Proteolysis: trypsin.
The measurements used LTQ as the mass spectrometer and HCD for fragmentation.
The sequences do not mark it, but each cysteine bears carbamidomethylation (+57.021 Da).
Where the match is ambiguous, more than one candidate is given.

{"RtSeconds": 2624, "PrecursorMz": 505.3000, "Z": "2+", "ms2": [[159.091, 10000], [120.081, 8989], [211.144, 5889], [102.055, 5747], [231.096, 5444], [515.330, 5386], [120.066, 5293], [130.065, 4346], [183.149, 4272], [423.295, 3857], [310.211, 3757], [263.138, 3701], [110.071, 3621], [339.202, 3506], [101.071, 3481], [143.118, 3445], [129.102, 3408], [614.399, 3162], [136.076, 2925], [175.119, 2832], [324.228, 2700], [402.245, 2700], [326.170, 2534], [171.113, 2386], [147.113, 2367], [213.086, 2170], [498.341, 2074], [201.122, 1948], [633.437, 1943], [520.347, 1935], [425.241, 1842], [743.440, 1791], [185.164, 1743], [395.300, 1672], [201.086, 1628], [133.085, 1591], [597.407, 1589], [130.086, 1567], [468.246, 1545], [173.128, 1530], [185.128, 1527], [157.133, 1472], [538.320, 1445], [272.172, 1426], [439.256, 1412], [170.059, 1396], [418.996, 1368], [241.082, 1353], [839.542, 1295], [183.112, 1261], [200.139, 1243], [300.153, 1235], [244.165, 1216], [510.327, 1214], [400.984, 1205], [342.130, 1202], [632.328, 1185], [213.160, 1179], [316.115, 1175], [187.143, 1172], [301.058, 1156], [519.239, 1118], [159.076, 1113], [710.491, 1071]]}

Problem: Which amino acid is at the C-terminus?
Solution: Threonine (T).

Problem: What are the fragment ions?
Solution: y1 at 120.066, b2 at 211.144, b3 at 324.228, b4 at 423.295, b5 at 520.347, b6 at 633.437, y1-18 at 102.055, y2-18 at 231.096, a2 at 183.149, a4 at 395.300, int PLV at 310.211, int PIQ at 339.202, int PIQE at 468.246, immonium Q at 101.071

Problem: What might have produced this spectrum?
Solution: LPLVPIQET (almost certain)

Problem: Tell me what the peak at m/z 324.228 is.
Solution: Ion b3 is the peak at m/z 324.228: the first 3 residues (LPL), charge 1+.

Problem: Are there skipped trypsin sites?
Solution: The peptide contains none.

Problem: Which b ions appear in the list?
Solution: b2, b3, b4, b5 and b6.

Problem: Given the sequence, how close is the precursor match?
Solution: -0.1 ppm, based on a calculated m/z of 505.3001.